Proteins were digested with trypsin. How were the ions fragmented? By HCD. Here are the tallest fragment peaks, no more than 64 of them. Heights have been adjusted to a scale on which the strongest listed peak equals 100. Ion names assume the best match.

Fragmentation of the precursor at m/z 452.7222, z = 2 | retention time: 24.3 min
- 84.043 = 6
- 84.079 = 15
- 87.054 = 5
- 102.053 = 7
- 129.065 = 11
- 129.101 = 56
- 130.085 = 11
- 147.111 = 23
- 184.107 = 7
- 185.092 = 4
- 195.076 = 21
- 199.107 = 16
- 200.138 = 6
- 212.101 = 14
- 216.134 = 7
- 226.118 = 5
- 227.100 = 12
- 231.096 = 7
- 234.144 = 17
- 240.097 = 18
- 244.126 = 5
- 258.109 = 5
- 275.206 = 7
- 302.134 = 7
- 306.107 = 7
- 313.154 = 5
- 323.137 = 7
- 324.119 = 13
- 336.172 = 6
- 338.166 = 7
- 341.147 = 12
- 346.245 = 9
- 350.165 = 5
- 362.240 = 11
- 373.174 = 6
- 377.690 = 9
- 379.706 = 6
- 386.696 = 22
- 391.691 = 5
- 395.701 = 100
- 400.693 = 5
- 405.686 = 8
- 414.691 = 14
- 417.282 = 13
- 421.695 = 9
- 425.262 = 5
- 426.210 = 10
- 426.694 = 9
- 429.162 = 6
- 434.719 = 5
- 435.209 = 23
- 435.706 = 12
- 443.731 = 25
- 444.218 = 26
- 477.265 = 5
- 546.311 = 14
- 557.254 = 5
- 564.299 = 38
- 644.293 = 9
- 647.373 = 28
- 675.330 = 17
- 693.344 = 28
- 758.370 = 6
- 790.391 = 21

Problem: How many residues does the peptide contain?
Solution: Residue count: 8.

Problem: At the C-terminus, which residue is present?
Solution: Lysine, K.

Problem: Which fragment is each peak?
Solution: 84.043 is immonium E-18; 84.079 is immonium K-17; 87.054 is a1; 102.053 is immonium E; 129.101 is y1-18; 130.085 is y1-17; 147.111 is y1; 184.107 is a2; 195.076 is b2-17; 199.107 is int. PE-28; 212.101 is b2; 216.134 is y2-18; 227.100 is int. PE; 234.144 is y2; 313.154 is a3; 323.137 is b3-18; 324.119 is b3-17; 338.166 is y6-18(2+); 341.147 is b3; 362.240 is y3; 386.696 is y7-18(2+); 395.701 is y7(2+); 429.162 is int. PESD; 477.265 is y4; 557.254 is int. PESDK; 564.299 is y5; 675.330 is y6-18; 693.344 is y6; 790.391 is y7

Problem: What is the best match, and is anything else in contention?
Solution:
1. NPESDKSK (confidence 0.99)

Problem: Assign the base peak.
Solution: m/z 395.701 is assigned as y7(2+), that is, the last 7 residues (PESDKSK), charge 2+.

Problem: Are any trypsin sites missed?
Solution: The chain stayed uncut after K6, which makes 1.